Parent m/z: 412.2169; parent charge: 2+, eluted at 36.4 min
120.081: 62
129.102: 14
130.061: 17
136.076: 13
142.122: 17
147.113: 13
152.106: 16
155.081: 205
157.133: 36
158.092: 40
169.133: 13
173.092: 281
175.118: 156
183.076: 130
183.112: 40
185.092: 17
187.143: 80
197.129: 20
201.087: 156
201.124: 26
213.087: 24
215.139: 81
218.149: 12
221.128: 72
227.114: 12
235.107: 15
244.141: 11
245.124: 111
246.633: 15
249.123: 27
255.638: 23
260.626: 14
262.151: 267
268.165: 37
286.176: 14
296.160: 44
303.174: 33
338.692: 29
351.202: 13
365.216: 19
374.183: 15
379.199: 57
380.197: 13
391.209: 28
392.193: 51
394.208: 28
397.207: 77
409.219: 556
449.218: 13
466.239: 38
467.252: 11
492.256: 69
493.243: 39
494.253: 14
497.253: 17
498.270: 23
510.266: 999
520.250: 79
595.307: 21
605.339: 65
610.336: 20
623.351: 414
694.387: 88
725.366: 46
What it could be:
#1 EALTFSR (prob. 90%)
Calculated monoisotopic mass: 822.4236 Da; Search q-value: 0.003; Taxon: Homo sapiens; Neutral mass: 822.419 Da; Specificity: one end was not made by the enzyme; Stretches of unproven order: none
Peak assignments:
* 510.266 = y4+
* 409.219 = y3+
* 623.351 = y5+
* 173.092 = a2+
* 262.151 = y2+
* 201.087 = b2+
* 175.118 = y1+
* 183.076 = b2-H2O+
* 245.124 = y2-NH3+
* 694.387 = y6+
* 215.139 = internal-LT
* 187.143 = internal-LT-CO
* 397.207 = b4-H2O+
* 221.128 = internal-TF-CO
* 492.256 = y4-H2O+
* 605.339 = y5-H2O+
* 120.081 = Imm-F
* 392.193 = y3-NH3+
* 296.160 = b3-H2O+
* 158.092 = y1-NH3+
* 493.243 = y4-NH3+
* 303.174 = y5-H2O++
* 338.692 = y6-H2O++
* 391.209 = y3-H2O+
* 249.123 = internal-TF
* 255.638 = y4++
* 197.129 = internal-LT-H2O
* 246.633 = y4-H2O++
* 235.107 = internal-FS
* 286.176 = a3+
* 244.141 = y2-H2O+

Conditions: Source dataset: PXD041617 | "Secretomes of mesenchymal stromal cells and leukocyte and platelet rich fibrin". The material is from Homo sapiens. Sample details: material: L-PRF conditioned medium; extract: conditioned medium, 3 kDa ultrafiltration. Proteins were digested with trypsin. These are HCD spectra acquired on LTQ Orbitrap Elite.